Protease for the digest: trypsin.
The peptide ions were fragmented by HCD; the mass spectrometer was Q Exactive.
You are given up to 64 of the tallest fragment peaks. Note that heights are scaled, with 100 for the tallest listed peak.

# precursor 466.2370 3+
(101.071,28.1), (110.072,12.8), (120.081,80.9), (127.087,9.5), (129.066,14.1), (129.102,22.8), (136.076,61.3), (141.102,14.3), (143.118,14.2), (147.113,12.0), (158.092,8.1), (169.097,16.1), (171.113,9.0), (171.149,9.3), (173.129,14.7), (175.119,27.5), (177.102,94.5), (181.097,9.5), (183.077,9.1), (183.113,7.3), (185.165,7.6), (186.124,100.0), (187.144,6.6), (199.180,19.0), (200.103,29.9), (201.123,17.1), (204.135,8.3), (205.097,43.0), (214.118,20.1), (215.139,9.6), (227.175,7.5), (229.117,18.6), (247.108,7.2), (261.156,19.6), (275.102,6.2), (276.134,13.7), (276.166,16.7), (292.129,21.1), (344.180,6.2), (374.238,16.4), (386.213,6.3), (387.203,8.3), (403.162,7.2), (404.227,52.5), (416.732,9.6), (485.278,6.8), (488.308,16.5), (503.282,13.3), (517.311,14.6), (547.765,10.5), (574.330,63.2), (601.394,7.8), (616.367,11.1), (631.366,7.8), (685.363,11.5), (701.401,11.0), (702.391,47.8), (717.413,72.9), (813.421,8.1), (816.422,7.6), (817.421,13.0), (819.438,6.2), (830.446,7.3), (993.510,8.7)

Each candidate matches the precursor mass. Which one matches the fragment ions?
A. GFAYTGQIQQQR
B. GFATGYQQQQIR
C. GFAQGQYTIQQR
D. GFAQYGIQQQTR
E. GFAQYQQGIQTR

E, GFAQYQQGIQTR. Matched b and y fragment ions: 3 for A, 3 for B, 4 for C, 7 for D and 10 for E.

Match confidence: 0.99
Interpreted peaks:
| m/z | ion |
|---|---|
| 177.102 | a2 |
| 120.081 | imm F |
| 574.330 | y5 |
| 136.076 | imm Y |
| 404.227 | y3 |
| 702.391 | y6 |
| 205.097 | b2 |
| 200.103 | int(AQ) |
| 101.071 | imm Q |
| 175.119 | y1 |
| 292.129 | int(QY) |
| 276.166 | y2 |
| 517.311 | y4 |
| 143.118 | int(GI-CO) |
| 276.134 | b3 |
| 685.363 | y6-NH3 |
| 171.113 | int(GI) |
| 993.510 | y8 |
| 387.203 | y3-NH3 |
| 813.421 | y7-NH3 |
| 158.092 | y1-NH3 |
| 830.446 | y7 |
| 386.213 | y3-H2O |